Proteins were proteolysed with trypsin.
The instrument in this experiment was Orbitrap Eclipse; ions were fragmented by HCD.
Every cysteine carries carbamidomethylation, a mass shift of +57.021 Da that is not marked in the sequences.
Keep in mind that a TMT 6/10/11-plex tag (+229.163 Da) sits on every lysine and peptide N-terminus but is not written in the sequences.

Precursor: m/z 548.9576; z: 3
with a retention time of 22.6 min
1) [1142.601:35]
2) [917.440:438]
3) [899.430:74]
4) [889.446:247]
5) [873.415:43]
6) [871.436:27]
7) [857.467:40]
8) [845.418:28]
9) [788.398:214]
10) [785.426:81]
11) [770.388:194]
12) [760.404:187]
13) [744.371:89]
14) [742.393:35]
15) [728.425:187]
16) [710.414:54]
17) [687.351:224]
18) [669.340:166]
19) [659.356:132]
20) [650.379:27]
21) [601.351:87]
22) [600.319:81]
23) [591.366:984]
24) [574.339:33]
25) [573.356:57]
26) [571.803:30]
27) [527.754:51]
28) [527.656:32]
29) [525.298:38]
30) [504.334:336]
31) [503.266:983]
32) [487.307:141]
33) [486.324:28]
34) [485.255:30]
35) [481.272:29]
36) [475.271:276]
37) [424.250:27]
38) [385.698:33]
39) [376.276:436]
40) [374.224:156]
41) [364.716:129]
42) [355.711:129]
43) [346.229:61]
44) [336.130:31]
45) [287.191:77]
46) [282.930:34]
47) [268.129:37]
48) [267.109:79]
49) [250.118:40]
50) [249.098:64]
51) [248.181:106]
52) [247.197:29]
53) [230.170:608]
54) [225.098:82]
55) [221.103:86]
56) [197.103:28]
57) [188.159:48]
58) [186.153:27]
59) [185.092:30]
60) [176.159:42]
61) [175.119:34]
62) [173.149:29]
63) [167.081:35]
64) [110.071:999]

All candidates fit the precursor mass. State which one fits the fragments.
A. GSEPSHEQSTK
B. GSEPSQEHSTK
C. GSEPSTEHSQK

It's C: GSEPSTEHSQK. b and y ions with a match: 8 for A, 8 for B and 16 for C.

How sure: near certain, 99%
Ion assignments: 110.071 [imm(H)]; 167.081 [internal-PS-H2O]; 185.092 [internal-PS]; 197.103 [internal-HS-CO]; 225.098 [internal-HS]; 230.170 [intact tag]; 249.098 [internal-EH-H2O]; 267.109 [internal-EH]; 287.191 [b1]; 346.229 [a2]; 355.711 [y4-H2O(2+)]; 364.716 [y4(2+)]; 374.224 [b2]; 376.276 [y1]; 475.271 [a3]; 485.255 [b3-H2O]; 486.324 [y2-H2O]; 487.307 [y2-NH3]; 503.266 [b3]; 504.334 [y2]; 527.754 [b8(2+)]; 571.803 [y8(2+)]; 573.356 [y3-H2O]; 574.339 [y3-NH3]; 591.366 [y3]; 600.319 [b4]; 659.356 [a5]; 669.340 [b5-H2O]; 687.351 [b5]; 710.414 [y4-H2O]; 728.425 [y4]; 760.404 [a6]; 770.388 [b6-H2O]; 788.398 [b6]; 857.467 [y5]; 889.446 [a7]; 899.430 [b7-H2O]; 917.440 [b7]; 1142.601 [y8]